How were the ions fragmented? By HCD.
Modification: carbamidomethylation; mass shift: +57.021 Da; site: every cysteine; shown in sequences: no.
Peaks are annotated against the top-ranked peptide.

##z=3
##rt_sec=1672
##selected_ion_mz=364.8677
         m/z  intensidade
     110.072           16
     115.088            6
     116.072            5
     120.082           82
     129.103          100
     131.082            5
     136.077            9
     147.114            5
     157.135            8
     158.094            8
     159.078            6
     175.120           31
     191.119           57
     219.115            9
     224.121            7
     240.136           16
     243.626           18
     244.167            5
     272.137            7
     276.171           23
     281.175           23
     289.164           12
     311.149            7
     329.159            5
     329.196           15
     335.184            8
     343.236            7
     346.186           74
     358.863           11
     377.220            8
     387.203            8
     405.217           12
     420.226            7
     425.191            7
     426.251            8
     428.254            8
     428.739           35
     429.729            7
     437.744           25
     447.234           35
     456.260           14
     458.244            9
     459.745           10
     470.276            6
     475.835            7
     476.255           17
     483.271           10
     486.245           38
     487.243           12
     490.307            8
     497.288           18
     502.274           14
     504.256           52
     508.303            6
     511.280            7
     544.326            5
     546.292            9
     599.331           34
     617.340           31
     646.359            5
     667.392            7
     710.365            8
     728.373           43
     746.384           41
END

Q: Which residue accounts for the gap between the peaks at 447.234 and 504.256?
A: Spacing 57.022 -> glycine (G), residue mass 57.021.

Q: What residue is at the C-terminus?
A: That is arginine (R).

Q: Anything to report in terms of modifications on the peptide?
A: Modifications to report: none.

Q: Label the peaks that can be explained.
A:
175.12 → y(1) +R
289.16 → y(2) +N
346.19 → y(3) +G
447.23 → y(4) +T
224.12 → y(4)²⁺
504.26 → y(5) +G
617.34 → y(6) +L
746.38 → y(7) +E
437.74 → y(8)²⁺ +K
511.28 → y(9)²⁺ +F
219.12 → b(2) +AF
476.26 → b(4) +KE
646.36 → b(6) +LG
459.75 → b(9)²⁺ +TGN
158.09 → y(1)-NH3
272.14 → y(2)-NH3
329.16 → y(3)-NH3
486.25 → y(5)-H2O
243.63 → y(5)-H2O²⁺
599.33 → y(6)-H2O
728.37 → y(7)-H2O
428.74 → y(8)-H2O²⁺
502.27 → y(9)-H2O²⁺
329.20 → b(3)-H2O
458.24 → b(4)-H2O
191.12 → a(2)
358.86 → prec-H2O³⁺
131.08 → internal-GT-CO
159.08 → internal-GT
276.17 → internal-FK
387.20 → internal-FKE-H2O
405.22 → internal-FKE
428.25 → internal-KELG
120.08 → immonium F

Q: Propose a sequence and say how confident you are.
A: AFKELGTGNR
Confidence: high, 99%

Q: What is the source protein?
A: Prolyl 4-hydroxylase subunit alpha-1 (P4HA1, P13674), residues 440 to 449.